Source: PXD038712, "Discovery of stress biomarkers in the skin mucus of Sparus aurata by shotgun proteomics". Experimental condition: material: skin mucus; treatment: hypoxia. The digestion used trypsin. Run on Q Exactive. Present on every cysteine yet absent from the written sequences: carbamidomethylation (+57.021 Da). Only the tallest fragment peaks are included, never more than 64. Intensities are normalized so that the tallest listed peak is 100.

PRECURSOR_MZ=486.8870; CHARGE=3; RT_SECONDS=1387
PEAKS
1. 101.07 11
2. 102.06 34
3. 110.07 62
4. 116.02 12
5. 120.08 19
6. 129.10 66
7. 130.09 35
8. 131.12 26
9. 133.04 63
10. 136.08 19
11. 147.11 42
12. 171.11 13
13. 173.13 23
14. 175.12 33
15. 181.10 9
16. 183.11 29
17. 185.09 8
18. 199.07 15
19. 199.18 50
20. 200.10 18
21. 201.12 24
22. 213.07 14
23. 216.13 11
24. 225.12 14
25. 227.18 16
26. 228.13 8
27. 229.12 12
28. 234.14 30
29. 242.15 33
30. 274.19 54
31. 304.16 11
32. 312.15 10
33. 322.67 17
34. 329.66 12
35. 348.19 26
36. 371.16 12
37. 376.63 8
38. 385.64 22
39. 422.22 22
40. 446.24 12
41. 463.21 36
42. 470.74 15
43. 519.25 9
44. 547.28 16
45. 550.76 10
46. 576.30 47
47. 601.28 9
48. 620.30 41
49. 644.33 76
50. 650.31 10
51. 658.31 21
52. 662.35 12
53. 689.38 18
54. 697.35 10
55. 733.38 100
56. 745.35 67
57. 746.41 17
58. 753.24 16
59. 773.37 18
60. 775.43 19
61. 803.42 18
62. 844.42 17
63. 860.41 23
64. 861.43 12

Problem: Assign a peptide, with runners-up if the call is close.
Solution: CPTCHNILDNSK
Confidence: 0.99

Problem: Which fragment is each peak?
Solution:
mz,ion
147.11,y1+
234.14,y2+
348.19,y3+
463.21,y4+
576.30,y5+
689.38,y6+
803.42,y7+
470.74,y8++
550.76,y9++
601.28,y10++
385.64,b6++
129.10,y1-H2O+
130.09,y1-NH3+
216.13,y2-H2O+
753.24,b6-NH3+
376.63,b6-H2O++
133.04,a1+
110.07,imm. H

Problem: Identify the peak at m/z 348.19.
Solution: For m/z 348.19, the assignment is y3+: the last 3 residues (NSK), charge 1+.

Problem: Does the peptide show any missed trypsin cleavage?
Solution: No, none.

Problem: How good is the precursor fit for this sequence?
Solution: That is an error of 0.0 ppm, since the calculated m/z is 486.8870.

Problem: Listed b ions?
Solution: b6.